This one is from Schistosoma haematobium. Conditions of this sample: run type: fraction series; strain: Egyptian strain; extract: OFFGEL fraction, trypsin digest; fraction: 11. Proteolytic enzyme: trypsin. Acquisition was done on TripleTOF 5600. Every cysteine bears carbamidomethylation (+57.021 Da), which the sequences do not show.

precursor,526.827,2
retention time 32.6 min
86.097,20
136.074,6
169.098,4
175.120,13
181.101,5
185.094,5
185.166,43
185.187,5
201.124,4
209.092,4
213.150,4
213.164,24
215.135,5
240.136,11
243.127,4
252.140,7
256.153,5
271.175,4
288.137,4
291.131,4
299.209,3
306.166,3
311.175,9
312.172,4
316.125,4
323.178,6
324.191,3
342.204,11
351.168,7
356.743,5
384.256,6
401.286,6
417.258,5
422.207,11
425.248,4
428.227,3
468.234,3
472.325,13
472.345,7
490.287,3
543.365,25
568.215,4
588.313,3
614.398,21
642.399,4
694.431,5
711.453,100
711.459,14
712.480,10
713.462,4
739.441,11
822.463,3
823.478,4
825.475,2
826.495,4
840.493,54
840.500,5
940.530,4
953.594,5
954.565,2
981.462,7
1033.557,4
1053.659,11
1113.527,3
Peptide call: VIEPAAALLR
Match confidence: 0.99
Modifications: none
Chemical formula: C48H85N13O13
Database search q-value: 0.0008
Precursor neutral mass: 1051.639 Da
Stretches of unproven order: none
Labelled peaks:
86.097  L/I immonium
169.098  int. PA
175.120  y1
185.166  a2
213.164  b2
240.136  int. PAA
271.175  y2-17
324.191  b3-18
342.204  b3
384.256  y3-17
401.286  y3
472.325  y4
543.365  y5
614.398  y6
694.431  y7-17
711.453  y7
823.478  y8-17
840.493  y8
953.594  y9